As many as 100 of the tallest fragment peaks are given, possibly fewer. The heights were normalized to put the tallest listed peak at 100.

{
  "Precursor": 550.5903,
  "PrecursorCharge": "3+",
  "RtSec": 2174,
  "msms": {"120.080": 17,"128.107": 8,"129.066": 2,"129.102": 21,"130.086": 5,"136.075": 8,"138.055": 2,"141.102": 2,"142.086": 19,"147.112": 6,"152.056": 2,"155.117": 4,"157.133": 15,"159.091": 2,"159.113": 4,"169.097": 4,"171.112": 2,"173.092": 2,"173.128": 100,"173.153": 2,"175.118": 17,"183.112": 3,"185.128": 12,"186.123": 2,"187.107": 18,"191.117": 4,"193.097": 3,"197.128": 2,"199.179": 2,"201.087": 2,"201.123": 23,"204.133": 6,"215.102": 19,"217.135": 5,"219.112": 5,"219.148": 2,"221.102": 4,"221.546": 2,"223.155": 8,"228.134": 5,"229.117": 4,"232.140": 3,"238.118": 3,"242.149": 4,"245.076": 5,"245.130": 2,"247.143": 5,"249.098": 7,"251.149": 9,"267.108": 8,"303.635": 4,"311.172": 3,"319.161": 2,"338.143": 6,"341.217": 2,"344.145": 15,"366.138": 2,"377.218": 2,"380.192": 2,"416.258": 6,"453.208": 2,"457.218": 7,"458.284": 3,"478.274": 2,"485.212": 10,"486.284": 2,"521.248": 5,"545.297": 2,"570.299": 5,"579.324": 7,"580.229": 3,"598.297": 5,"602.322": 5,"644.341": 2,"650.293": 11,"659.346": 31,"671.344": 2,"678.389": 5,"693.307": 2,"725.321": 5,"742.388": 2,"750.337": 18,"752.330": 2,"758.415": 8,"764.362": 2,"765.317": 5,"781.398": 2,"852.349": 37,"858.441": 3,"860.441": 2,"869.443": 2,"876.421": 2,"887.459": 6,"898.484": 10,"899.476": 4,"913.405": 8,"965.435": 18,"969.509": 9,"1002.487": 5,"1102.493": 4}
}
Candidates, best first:
1) TVFAEHISDEC(+57.02)K(+58.01)R [75%]
Identified fragments: 173.128 = a2 | 852.349 = y6 | 201.123 = b2 | 965.435 = y7 | 120.080 = imm F | 175.118 = y1 | 650.293 = y4 | 485.212 = int(FAEH) | 338.143 = int(AEH) | 725.321 = y11^2+ | 765.317 = y5 | 521.248 = y3 | 1102.493 = y8 | 183.112 = b2-H2O | 380.192 = int(EHI) | 453.208 = int(HISD)

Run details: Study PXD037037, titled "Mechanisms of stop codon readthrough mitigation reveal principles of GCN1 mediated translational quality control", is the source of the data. Species listed for the study: Caenorhabditis elegans and Homo sapiens. The digestion used trypsin. Instrument: Q Exactive HF, HCD.